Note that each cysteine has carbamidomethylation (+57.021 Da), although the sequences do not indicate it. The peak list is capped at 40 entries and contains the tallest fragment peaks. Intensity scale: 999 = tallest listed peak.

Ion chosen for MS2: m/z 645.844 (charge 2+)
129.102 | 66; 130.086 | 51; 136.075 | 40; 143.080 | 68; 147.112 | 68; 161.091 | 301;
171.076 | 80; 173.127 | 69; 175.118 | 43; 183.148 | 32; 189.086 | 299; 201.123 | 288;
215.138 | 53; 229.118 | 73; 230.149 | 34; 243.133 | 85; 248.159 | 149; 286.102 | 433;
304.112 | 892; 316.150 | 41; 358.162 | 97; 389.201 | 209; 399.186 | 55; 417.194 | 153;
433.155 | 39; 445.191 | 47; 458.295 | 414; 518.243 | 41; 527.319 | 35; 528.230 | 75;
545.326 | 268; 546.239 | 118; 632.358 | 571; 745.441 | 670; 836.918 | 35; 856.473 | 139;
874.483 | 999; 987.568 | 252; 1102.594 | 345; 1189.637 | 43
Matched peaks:
147.112 y1
248.159 y2
458.295 y4
545.326 y5
632.358 y6
745.441 y7
874.483 y8
987.568 y9
1102.594 y10
189.086 b2
304.112 b3
417.194 b4
546.239 b5
129.102 y1-H2O
130.086 y1-NH3
230.149 y2-H2O
527.319 y5-H2O
856.473 y8-H2O
171.076 b2-H2O
286.102 b3-H2O
399.186 b4-H2O
528.230 b5-H2O
161.091 a2
389.201 a4
518.243 a5
173.127 int(LS-CO)
201.123 int(LS)
215.138 int(LT)
229.118 int(DI)
243.133 int(IE)
316.150 int(SDI)
358.162 int(DIE)
445.191 int(SDIE)
Putative peptide: TSDIELSSPLTK
Certainty: 99%
Modified residues: none | Elemental formula: C55H95N13O22 | Explained intensity: 96% | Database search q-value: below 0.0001 | Protein's organism: Caenorhabditis elegans | Residues the ladder does not order: T1-S2, P9-L10

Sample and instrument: The specimen is from Caenorhabditis elegans. Experimental condition: material: embryos; treatment: heat stress (26 °C); extract: GFP-Trap immunoprecipitation. Digestion protease: trypsin. How were the spectra acquired? On Orbitrap Exploris 480, using HCD.